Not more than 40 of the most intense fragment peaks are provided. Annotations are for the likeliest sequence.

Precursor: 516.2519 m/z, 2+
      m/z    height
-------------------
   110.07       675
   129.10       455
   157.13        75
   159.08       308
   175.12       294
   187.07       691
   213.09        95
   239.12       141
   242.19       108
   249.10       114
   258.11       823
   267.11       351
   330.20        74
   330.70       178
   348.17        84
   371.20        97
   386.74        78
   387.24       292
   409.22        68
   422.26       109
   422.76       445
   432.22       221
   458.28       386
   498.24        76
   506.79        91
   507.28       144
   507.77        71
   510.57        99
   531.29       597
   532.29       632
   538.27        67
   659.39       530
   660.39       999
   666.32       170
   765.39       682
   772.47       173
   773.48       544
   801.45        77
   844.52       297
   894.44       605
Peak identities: 110.07 -> H immonium | 175.12 -> y_1 | 239.12 -> a_2 | 249.10 -> b_2-18 | 267.11 -> b_2 | 348.17 -> b_3-18 | 409.22 -> y_3 | 538.27 -> y_4 | 666.32 -> y_5 | 765.39 -> y_6 | 894.44 -> y_7
Leading candidate: HEVQESFR, probability 0.99
Formula: C44H66N14O15; Precursor error: +5.8 ppm; Share of listed intensity explained: 27%; Cleavages seen: 6 of 7; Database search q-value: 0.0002
Probable co-eluting peptide: DAALKVQER [z=2] - 187.07 -> b_2 | 258.11 -> b_3 | 371.20 -> b_4 | 432.22 -> y_3 | 531.29 -> y_4 | 659.39 -> y_5 | 772.47 -> y_6

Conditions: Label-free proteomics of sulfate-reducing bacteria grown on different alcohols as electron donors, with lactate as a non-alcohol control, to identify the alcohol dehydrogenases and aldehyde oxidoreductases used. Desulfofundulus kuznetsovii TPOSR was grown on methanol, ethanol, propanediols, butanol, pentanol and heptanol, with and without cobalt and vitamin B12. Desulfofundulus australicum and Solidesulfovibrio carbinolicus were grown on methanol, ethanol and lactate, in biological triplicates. Conditions of this sample: material: cells; genotype: wild type; treatment: electron donor: ethanol; dose: 20 mM; medium: sulfate basal medium with cobalt and vitamin B12; time: mid-exponential phase. Digested with trypsin. The fragmentation method was HCD, and the measurements were made on Orbitrap Exploris 480.